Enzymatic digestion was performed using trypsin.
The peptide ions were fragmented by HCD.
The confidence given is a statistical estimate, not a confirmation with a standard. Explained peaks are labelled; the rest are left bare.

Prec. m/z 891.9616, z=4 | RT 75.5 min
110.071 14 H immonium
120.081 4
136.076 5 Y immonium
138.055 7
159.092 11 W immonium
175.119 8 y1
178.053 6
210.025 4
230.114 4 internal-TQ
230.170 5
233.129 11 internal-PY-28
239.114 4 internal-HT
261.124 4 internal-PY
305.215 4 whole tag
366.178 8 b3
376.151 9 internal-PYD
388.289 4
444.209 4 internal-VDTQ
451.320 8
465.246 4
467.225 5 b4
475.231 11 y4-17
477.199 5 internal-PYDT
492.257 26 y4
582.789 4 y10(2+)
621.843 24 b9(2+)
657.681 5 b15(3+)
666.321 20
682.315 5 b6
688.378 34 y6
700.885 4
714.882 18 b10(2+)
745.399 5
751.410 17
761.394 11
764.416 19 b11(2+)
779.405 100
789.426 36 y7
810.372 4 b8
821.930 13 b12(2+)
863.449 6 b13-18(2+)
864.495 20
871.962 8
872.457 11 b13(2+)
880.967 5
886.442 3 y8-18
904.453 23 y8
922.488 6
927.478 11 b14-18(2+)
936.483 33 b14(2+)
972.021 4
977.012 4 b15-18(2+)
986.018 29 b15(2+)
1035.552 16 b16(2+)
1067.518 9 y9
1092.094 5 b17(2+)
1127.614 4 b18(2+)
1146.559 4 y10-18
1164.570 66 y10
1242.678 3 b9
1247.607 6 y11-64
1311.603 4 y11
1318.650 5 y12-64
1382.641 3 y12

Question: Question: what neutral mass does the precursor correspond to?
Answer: 3563.817 Da; that is (m/z − 1.00728) times 4.

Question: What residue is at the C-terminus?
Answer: Arginine (R)

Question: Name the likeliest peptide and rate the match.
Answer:
* VEHTSQGAK(tmtpro)WVDTQVVLAM(ox)PYDTPVPGYR (99%)